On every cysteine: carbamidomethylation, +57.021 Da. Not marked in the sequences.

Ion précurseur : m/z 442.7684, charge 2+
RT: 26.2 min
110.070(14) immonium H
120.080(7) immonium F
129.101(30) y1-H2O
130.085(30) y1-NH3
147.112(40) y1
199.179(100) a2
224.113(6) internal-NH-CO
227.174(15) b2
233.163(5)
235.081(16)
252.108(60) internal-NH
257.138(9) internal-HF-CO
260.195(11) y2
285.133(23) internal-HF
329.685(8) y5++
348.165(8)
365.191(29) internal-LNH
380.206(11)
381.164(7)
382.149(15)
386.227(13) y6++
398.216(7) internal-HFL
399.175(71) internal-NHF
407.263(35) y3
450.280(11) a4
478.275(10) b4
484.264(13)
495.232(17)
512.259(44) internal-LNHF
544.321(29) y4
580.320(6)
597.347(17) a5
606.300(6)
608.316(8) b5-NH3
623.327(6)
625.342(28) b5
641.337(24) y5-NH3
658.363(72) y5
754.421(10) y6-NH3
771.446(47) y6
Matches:
- LLNHFLK, probability 0.99
Modifications: none; Calculated monoisotopic mass: 883.5280 Da; Intensity explained: 88%; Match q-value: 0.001; Specificity: one end was not made by the enzyme

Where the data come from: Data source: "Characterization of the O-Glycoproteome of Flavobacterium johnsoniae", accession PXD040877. The sample was sourced from Flavobacterium johnsoniae UW101. Sample details: strain: UW101; material: soluble fraction; extract: SDS-PAGE gel bands, trypsin digest. Digestion protease: trypsin. The mass spectrometer used for acquisition was Orbitrap Fusion Lumos.